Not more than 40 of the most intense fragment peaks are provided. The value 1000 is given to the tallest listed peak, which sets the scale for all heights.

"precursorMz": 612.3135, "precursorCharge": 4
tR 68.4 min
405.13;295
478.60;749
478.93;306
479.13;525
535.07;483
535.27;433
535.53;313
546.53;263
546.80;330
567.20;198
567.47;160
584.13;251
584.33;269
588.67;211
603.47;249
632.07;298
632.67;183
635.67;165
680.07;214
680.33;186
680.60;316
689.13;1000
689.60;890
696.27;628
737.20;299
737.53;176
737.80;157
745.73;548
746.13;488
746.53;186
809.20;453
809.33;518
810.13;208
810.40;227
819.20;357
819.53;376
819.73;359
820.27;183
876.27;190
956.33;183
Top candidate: [TMTpro]-YVELFLNSTAGASGGAYEHR (probable)
Intensity explained: 36%
Bond coverage: 8 of 19
Organism: Homo sapiens
Measured neutral mass: 2445.225 Da
What each peak is: 546.80 (y16+++), 567.20 (b2), 584.33 (y17+++), 588.67 (y12++), 632.07 (y13++), 680.33 (y14-H2O++), 689.13 (y14++), 696.27 (b3), 745.73 (y15++), 809.33 (b4), 819.53 (y16++), 876.27 (y8), 956.33 (b5)

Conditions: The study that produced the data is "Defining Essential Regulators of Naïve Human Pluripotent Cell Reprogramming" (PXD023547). Sample source (organism): Homo sapiens. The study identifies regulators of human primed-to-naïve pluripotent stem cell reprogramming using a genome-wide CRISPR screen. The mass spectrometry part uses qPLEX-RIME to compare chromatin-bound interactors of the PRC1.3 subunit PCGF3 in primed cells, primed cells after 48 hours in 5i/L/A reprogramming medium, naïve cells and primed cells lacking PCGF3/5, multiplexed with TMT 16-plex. Conditions of this sample: material: pluripotent stem cell chromatin; extract: anti-PCGF3+5 chromatin immunoprecipitation (RIME). Cleavage enzyme: trypsin. Acquisition: CID on Orbitrap Fusion Lumos. Low-resolution MS/MS; allow 0.5 m/z on fragment masses.